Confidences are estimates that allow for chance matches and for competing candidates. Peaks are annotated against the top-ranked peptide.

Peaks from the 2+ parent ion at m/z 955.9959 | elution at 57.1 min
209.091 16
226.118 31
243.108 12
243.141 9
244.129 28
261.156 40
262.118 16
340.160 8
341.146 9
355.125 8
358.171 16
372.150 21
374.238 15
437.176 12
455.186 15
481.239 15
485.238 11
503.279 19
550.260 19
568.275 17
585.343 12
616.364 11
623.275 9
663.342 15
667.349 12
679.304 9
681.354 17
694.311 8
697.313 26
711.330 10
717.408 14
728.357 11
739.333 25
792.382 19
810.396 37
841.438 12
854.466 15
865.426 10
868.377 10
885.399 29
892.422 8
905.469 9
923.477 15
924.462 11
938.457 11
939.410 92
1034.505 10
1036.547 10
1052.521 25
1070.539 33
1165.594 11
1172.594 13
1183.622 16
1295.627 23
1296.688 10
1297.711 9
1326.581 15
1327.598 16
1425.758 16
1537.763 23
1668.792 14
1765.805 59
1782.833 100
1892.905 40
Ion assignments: y2 +NK 261.16, y3 +I 374.24, y4 +E 503.28, y5 +I 616.36, y6 +T 717.41, y7 +H 854.47, y9 +SE 1070.54, y10 +I 1183.62, y12 +EL 1425.76, b2 +DK 244.13, b3 +N 358.17, b6 +QEL 728.36, b7 +I 841.44, b11 1295.63, b13 +IE 1537.76, y9-H2O 1052.52, b2-H2O 226.12, b3-H2O 340.16, b3-NH3 341.15, b6-NH3 711.33, int. NQE 372.15, int. SEHT 455.19, int. EHTI 481.24
Best match: DKNQELISEHTIEINK
Match confidence: 0.99
Mods: none
Theoretical neutral mass: 1909.9745 Da
Precursor error: +1.4 ppm
Share of listed intensity explained: 34%
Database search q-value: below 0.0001
Measured neutral mass: 1909.977 Da
Order taken from the database: D1-K2, E5-L6, S8-E9, N15-K16

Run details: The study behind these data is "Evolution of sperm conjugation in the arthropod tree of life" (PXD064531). Conditions of this sample: organism: Cuerna striata; material: spermatostyles (pooled from several males); extract: SDS-PAGE gel slice, in-gel tryptic digest; fraction: gel slice 2. Digestion: trypsin. What were the spectra measured on? Orbitrap Fusion Lumos.